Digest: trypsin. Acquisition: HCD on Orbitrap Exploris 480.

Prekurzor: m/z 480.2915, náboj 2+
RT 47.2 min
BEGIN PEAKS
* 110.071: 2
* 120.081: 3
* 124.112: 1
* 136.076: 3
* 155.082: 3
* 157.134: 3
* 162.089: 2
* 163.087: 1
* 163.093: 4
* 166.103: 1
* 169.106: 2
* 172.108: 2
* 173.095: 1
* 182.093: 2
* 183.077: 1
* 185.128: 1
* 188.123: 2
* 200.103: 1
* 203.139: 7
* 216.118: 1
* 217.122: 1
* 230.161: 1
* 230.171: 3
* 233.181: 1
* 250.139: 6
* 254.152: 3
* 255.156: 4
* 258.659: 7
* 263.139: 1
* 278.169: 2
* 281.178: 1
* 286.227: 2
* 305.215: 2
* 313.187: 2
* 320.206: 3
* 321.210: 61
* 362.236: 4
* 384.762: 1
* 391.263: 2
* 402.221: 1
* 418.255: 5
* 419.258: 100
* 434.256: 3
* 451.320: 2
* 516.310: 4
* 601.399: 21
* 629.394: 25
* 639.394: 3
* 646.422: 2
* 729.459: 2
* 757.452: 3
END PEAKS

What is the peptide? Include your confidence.
[TMTpro]-GGPLQAL
Est. probability: 0.95

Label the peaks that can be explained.
203.14 y_2 | 362.24 b_1 | 419.26 b_2 | 516.31 b_3 | 629.39 b_4 | 757.45 b_5 | 185.13 y_2-H2O | 313.19 y_3-H2O | 391.26 a_2 | 601.40 a_4 | 729.46 a_5 | 155.08 int(GP) | 172.11 int(QA-CO) | 200.10 int(QA) | 305.22 cleaved tag

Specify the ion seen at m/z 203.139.
You are looking at y_2 at m/z 203.139, which corresponds to the last 2 residues (AL), charge 1+.

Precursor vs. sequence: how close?
Error -9.1 ppm vs. calculated m/z 480.2959.